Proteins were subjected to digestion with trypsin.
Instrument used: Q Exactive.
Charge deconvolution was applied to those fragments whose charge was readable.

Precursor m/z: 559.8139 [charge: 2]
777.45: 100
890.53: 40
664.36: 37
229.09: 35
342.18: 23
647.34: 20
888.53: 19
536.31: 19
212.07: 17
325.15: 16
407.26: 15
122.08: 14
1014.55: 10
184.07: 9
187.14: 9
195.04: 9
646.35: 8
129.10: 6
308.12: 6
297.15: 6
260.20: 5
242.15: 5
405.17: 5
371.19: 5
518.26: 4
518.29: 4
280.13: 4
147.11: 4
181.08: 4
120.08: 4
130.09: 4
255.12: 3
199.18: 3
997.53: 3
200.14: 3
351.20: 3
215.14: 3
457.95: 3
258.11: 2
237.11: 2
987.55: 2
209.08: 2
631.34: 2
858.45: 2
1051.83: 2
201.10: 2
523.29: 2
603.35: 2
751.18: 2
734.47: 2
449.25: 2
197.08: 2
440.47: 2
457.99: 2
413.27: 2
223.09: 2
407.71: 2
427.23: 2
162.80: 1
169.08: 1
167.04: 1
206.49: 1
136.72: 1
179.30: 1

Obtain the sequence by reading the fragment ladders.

The precursor's neutral mass is 1117.613 Da, given m/z 559.8139 and charge 2+.

Take water plus a proton (19.018) as the start and read the y series from the C-terminus:
y1 147.11: +128.09 = K
y2 260.20: +113.09 = L/I
y3 407.26: +147.06 = F
y4 536.31: +129.05 = E
y5 664.36: +128.05 = Q
y6 777.45: +113.09 = L/I
y7 890.53: +113.08 = L/I
MH+ minus the last y ion: 228.09 = possibly M + P, or N + N (order not shown)

b ions in order from the N-terminus, measured from a proton (1.007):
b2 229.09: +228.08 = possibly M + P, or N + N (order not shown)
b3 342.18: +113.09 = L/I

From these steps alone: <228.08>LLQEFLK. L = Leu or Ile.

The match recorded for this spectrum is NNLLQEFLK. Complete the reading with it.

228.08 Da is NN, whose residues add up to 228.086.
Whole peptide: calculated 1117.613 Da, measured 1117.613.

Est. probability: 99%
Marked peaks: 120.08 is F immonium, 129.10 is y1-H2O+, 130.09 is y1-NH3+, 147.11 is y1+, 201.10 is a2+, 212.07 is b2-NH3+, 229.09 is b2+, 242.15 is LQ internal, 258.11 is QE internal, 260.20 is y2+, 325.15 is b3-NH3+, 342.18 is b3+, 371.19 is LQE internal, 405.17 is QEF internal, 407.26 is y3+, 518.26 is LQEF internal, 518.29 is y4-H2O+, 536.31 is y4+, 646.35 is y5-H2O+, 647.34 is y5-NH3+, 664.36 is y5+, 777.45 is y6+, 890.53 is y7+, 987.55 is y8-NH3+